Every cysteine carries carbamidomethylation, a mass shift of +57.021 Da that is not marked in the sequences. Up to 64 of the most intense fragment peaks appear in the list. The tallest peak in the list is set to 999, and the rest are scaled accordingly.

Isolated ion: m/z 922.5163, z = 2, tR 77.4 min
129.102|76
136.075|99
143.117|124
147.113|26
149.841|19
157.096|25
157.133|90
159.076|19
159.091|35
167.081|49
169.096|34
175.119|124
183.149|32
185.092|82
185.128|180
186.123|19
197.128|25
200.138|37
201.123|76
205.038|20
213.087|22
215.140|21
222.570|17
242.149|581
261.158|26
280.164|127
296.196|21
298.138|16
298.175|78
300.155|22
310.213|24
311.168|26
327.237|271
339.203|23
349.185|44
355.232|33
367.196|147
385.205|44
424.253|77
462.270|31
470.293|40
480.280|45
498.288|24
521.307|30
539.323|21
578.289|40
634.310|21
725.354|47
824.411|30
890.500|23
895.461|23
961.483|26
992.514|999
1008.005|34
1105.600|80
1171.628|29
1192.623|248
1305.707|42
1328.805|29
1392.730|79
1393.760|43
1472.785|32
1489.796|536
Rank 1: LAGLPSLSIPAVFGTTSGR
Match confidence: 0.99
Molecular formula: C83H138N22O25
Matched intensity: 76%
Bonds covered: 13 of 18
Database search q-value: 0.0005
Measured neutral mass: 1843.018 Da
Residues whose order the peaks leave open: L1-A2, G14-G18
Annotated peaks:
992.51 → y10+
242.15 → b3+
1489.80 → y15+
327.24 → a4+
1192.62 → y12+
185.13 → b2+
280.16 → int. LPS-H2O
175.12 → y1+
157.13 → a2+
185.09 → int. PS
1105.60 → y11+
1392.73 → y14+
298.18 → int. LPS
201.12 → int. SL
167.08 → int. PS-H2O
725.35 → y7+
385.21 → int. PSLS
1305.71 → y13+
578.29 → y6+
169.10 → int. PA
355.23 → b4+
1472.79 → y15-NH3+
521.31 → b6-H2O+
824.41 → y8+
157.10 → int. PS-CO
498.29 → int. PSLSI
339.20 → int. AGLP
895.46 → y9+
539.32 → b6+
159.08 → int. GT

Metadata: Source species: Phaeodactylum tricornutum. Sample details: material: cells. Protease for the digest: trypsin. Instrument used: Q Exactive Plus.